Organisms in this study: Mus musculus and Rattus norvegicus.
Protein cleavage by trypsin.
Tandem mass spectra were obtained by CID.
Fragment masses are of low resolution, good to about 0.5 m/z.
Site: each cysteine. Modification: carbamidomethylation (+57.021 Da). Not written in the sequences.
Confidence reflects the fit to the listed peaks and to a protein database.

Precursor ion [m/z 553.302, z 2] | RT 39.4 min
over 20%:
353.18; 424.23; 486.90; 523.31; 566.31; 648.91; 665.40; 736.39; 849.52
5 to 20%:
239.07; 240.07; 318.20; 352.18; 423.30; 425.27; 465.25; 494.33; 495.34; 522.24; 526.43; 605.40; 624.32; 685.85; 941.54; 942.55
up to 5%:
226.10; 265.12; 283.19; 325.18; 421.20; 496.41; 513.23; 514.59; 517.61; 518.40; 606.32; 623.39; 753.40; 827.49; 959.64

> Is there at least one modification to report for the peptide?
No modification to report.

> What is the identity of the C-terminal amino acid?
K, that is, lysine.

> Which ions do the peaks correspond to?
318.20: y3, 465.25: y4, 566.31: y5, 665.40: y6, 736.39: y7, 849.52: y8, 239.07: b2-H2O, 352.18: b3-H2O, 353.18: b3-NH3, 423.30: b4-H2O, 424.23: b4-NH3, 522.24: b5-H2O, 523.31: b5-NH3, 623.39: b6-H2O, 624.32: b6-NH3, 827.49: b8-H2O, 941.54: b9-H2O, 942.55: b9-NH3

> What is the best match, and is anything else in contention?
QQLAVTFGNK (99%)

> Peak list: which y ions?
y3, y4, y5, y6, y7 and y8.